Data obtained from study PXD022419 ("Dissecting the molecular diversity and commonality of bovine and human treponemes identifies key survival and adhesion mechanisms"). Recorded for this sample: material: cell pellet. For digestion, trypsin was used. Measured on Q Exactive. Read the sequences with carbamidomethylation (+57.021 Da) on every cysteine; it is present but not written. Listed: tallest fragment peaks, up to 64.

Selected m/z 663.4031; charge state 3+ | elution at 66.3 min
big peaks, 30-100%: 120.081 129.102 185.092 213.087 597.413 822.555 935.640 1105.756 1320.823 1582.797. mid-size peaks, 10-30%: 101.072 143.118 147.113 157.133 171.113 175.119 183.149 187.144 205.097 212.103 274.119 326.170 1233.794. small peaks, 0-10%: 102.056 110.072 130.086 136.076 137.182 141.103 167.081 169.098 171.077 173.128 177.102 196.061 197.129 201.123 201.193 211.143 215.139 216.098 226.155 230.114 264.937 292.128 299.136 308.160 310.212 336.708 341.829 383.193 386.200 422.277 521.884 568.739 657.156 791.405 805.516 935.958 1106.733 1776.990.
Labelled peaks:
immonium Q 101.072
int LG-CO 143.118
int LG 171.113
int IS-CO 173.128
y1 175.119
int PL-CO 183.149
a2 185.092
int PV 197.129
int IS 201.123
int PL 211.143
int GTA-H2O 212.103
b2 213.087
int SQ 216.098
int PK 226.155
int GTA 230.114
b3-H2O 308.160
int PVI 310.212
b3 326.170
b4 383.193
int ISQG 386.200
int PKPV 422.277
y5 597.413
y7-NH3 805.516
y7 822.555
y8 935.640
y10 1105.756
y11 1233.794
y12 1320.823
Matches:
1) DPLGTAISQGILPKPVIIR (very high, 99%)
Elemental formula: C91H158N24O25
Precursor mass error: +2.2 ppm
Matched intensity: 62%
Bonds covered: 10 of 18
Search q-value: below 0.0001
Protein: Citrate lyase alpha chain (citF, A0AAE6IU37)
Protein positions: 132-150
Neutral mass: 1987.187 Da
Order not shown by the fragments: D1-P2, T5-I7, G10-I11, P13-K14, P15-I18